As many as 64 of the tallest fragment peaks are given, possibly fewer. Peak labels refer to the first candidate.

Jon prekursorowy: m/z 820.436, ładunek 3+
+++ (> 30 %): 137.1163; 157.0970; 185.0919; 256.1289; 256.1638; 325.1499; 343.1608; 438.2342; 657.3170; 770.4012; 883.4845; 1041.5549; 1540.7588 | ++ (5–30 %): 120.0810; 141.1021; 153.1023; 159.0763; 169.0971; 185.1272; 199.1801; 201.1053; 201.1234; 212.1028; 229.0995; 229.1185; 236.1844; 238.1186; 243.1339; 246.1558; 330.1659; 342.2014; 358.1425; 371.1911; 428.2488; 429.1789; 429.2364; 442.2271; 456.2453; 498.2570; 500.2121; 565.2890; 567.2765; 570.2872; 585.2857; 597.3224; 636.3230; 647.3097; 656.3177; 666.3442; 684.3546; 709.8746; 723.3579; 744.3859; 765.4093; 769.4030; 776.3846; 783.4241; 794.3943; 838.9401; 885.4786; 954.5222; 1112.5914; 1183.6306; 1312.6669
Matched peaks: y1 +R(+10.01) (185.1272), y2 +A (256.1638), y3 +D (371.1911), y4 +A (442.2271), y5 +Q (570.2872), y6 +S (657.3170), y7 +L (770.4012), y8 +I (883.4845), y9 +A (954.5222), y10 +S (1041.5549), y11 +A (1112.5914), y12 +A (1183.6306), y13 +E (1312.6669), y15 +PM (1540.7588), y16^2 +K(+8.01) (838.9401), b2 +SP (185.0919), b3 +A (256.1289), b4 +S (343.1608), b5 +I (456.2453), b6 +E (585.2857), b7 +V (684.3546), b8 +V (783.4241), b14^2 (709.8746), b3-H2O (238.1186), b4-H2O (325.1499), b5-H2O (438.2342), b6-H2O (567.2765), b7-H2O (666.3442), b8-H2O (765.4093), b15-H2O^2 (744.3859), a2 (157.0970), a5 (428.2488), int. PA-CO (141.1021), int. AS (159.0763), int. PA (169.0971), int. PM-CO (201.1053), int. SI (201.1234), int. PM (229.0995), int. EV (229.1185), int. VK(+8.01) (236.1844), int. IE (243.1339), int. SIE (330.1659), int. IEV (342.2014), int. PME (358.1425), int. PMEA (429.1789), int. SIEV (429.2364), int. PASIE (498.2570), int. PASIEV (597.3224)
Leading candidate: SPASIEVVK(+8.01)PMEAASAILSQADAR(+10.01), probability 99%
Molecular formula: C92[13C]12H177N23[15N]6O36S | Monoisotopic mass: 2458.2856 Da | Matched intensity: 87% | Bond coverage: 21 of 23 | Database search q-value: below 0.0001 | Protein's organism: Homo sapiens | Observed mass: 2458.286 Da | Order not shown by the fragments: S1-P2, P10-M11

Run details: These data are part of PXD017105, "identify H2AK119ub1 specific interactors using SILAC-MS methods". Source organism: Homo sapiens. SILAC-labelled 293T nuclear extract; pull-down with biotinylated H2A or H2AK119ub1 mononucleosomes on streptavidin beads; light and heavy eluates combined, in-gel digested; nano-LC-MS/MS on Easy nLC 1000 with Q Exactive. The sample was digested using trypsin. Data were collected with HCD fragmentation on Q Exactive.